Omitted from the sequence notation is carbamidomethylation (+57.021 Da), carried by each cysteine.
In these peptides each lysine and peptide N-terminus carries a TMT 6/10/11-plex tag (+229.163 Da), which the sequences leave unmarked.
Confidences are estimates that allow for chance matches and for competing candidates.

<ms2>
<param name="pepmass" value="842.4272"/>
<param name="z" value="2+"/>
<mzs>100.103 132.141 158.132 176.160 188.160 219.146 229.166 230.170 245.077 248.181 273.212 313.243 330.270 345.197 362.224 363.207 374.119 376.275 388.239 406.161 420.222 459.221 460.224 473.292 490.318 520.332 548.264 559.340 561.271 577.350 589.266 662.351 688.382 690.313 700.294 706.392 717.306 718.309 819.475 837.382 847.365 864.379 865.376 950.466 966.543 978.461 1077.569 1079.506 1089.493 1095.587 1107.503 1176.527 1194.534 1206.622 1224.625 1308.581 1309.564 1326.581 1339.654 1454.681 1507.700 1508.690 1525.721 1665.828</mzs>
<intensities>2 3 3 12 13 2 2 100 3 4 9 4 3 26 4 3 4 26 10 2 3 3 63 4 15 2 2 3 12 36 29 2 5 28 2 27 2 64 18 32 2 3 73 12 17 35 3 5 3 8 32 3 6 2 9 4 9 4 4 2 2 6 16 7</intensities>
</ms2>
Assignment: DDEEFIESNK 99%
PTMs: only the fixed ones
Chemical formula: C67[13C]8H116N14[15N]2O27
Precursor error: -0.4 ppm
Explained intensity: 84%
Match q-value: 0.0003
Source protein: Ceruloplasmin (CP, P00450)
Residues: 948-957
Peak labels: 230.170 = whole tag; 865.376 = b5; 718.309 = b4; 460.224 = b2; 577.350 = y3; 978.461 = b6; 1107.503 = b7; 837.382 = a5; 589.266 = b3; 690.313 = a4; 706.392 = y4; 345.197 = b1; 376.275 = y1; 819.475 = y5; 966.543 = y6; 490.318 = y2; 561.271 = a3; 950.466 = a6; 1224.625 = y8; 1095.587 = y7; 1194.534 = b8; 688.382 = y4-H2O; 1079.506 = a7; 374.119 = int DEE; 1308.581 = b9; 473.292 = y2-NH3; 1339.654 = y9; 1176.527 = b8-H2O; 245.077 = int DE; 559.340 = y3-H2O; 1077.569 = y7-H2O; 1089.493 = b7-H2O; 847.365 = b5-H2O; 1206.622 = y8-H2O; 406.161 = int EEF; 700.294 = b4-H2O

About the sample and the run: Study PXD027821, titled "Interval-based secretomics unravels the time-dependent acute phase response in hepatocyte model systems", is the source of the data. The sample comes from Homo sapiens. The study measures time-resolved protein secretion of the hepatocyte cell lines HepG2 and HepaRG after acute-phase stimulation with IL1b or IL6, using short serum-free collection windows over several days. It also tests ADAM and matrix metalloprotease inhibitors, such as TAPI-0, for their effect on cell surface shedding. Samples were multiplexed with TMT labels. Sample details: material: secretome (cell culture supernatant). Digestion of the proteins employed trypsin. Data were collected on Q Exactive.